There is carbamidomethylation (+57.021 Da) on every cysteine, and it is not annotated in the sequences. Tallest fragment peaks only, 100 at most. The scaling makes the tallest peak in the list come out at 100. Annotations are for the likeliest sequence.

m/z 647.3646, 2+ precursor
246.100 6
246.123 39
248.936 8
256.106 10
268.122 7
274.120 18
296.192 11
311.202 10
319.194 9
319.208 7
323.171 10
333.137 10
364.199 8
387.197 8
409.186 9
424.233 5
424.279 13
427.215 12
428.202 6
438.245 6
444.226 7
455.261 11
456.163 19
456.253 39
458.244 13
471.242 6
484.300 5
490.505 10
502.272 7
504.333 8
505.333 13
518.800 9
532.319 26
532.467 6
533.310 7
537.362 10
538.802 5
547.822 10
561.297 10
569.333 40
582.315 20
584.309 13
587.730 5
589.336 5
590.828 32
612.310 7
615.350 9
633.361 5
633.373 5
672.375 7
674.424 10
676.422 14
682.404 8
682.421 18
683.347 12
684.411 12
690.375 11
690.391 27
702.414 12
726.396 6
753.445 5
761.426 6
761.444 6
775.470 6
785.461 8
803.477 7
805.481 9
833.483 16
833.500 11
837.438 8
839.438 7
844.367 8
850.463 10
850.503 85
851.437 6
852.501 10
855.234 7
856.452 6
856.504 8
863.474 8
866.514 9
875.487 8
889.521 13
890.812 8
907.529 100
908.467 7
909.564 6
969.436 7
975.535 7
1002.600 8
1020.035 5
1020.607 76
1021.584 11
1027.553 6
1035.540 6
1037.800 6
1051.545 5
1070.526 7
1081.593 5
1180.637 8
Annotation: a2 246.123 | b2-18 256.106 | b2 274.120 | y3 319.194 | b3 387.197 | y4-18 438.245 | b4 444.226 | y4 456.253 | PALIH internal 532.319 | b10(2+) 538.802 | y5 569.333 | y11-17(2+) 582.315 | y11(2+) 590.828 | b6 612.310 | y6 682.421 | y7 753.445 | y8-17 833.483 | y8 850.503 | y9-18 889.521 | y9 907.529 | b9 975.535 | y10-18 1002.600 | y10 1020.607 | y11 1180.637
Best candidate: LCLGPALIHTAK (confident, 99%)
Molecular formula: C58H100N16O15S | Share of listed intensity explained: 48% | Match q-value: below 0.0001 | Specificity: one end was not made by the enzyme | Stretches of unproven order: A11-K12

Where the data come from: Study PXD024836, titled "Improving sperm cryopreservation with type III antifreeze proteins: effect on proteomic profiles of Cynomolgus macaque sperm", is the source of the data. Sample conditions: organism: Macaca fascicularis; material: sperm. Protein digestion was performed with trypsin. The instrument was timsTOF Pro.